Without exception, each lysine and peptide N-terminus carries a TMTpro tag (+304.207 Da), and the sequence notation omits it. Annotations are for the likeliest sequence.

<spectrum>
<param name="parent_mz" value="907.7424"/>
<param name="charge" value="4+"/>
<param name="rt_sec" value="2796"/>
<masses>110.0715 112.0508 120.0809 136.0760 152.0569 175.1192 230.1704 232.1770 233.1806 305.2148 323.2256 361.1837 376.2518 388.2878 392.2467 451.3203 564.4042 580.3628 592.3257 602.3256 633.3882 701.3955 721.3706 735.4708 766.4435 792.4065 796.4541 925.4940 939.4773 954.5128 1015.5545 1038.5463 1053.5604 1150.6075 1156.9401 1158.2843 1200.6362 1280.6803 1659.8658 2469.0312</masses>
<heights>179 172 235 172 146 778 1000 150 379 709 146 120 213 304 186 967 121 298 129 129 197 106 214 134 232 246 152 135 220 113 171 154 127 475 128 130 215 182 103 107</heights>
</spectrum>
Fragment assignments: y1 at 451.3203; y2 at 580.3628; y3 at 766.4435; y6 at 1053.5604; y7 at 1150.6075; b1 at 376.2518; b3 at 592.3257; b4 at 721.3706; b5 at 792.4065; b6 at 939.4773; b7 at 1038.5463; imm. F at 120.0809; tag ion at 305.2148
Hits:
1) ASEEAFVKESKEETPGTEWEK, probability 99%
Mods: only the fixed ones | Formula: C137[13C]28H259N29[15N]8O52 | Calculated monoisotopic mass: 3626.9462 Da | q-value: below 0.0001 | Source protein: Clathrin light chain B (CLTB, P09497) | Residues: 174-194 | Precursor neutral mass: 3626.940 Da | Stretches of unproven order: S2-E3, K8-T14, G16-E18

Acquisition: This one is from Homo sapiens. Sample conditions: strain: LNCaP; material: nuclear lysate. Cleavage enzyme: trypsin. Run on Orbitrap Exploris 480, fragmented with HCD.